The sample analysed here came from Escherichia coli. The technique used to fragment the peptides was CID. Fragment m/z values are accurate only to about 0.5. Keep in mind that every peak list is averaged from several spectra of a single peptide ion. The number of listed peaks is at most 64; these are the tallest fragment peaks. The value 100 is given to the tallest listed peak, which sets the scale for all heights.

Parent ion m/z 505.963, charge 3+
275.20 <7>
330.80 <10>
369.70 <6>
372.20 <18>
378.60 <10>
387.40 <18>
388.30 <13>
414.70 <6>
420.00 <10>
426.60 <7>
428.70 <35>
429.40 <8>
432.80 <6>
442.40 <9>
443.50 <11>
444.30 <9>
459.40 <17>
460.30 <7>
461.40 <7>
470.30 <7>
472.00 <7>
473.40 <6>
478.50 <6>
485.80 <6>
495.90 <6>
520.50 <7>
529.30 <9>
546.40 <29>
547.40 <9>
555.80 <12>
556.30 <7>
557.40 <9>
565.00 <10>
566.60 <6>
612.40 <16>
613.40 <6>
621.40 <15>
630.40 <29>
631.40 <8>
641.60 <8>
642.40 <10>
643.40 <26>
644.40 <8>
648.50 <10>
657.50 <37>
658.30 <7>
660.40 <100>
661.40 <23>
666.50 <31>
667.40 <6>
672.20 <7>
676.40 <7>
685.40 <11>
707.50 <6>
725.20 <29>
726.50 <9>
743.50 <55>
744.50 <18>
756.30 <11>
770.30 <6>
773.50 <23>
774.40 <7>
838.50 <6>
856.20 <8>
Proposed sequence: LASLSSALLNSALQK - very high, 99%
Modified residues: none
Formula: C66H118N18O22
Explained intensity: 69%
Organism: Escherichia coli
Stretches of unproven order: L1-A2, S3-L4, S5-A7
Fragment annotation: 660.40 y6 | 743.50 b8 | 657.50 y13-18^2+ | 428.70 b9^2+ | 666.50 y13^2+ | 546.40 y5 | 630.40 b7 | 643.40 y6-17 | 773.50 y7 | 661.40 y6 M+1 | 372.20 b8^2+ | 387.40 y7^2+ | 744.50 b8 M+1 | 459.40 y4 | 612.40 b7-18 or b13-18^2+ | 621.40 b13^2+ | 388.30 y3 | 685.40 b14^2+ | 330.80 y6^2+ | 642.40 y6-18 | 565.00 b12^2+ | 420.00 b9-18^2+ | 529.30 b11^2+ or y5-17 | 547.40 y5 M+1 | 631.40 b7 M+1 | 644.40 y6-17 M+1 | 774.40 y7 M+1 | 275.20 y2 | 460.30 y4 M+1 | 485.80 b10^2+ | 566.60 y11^2+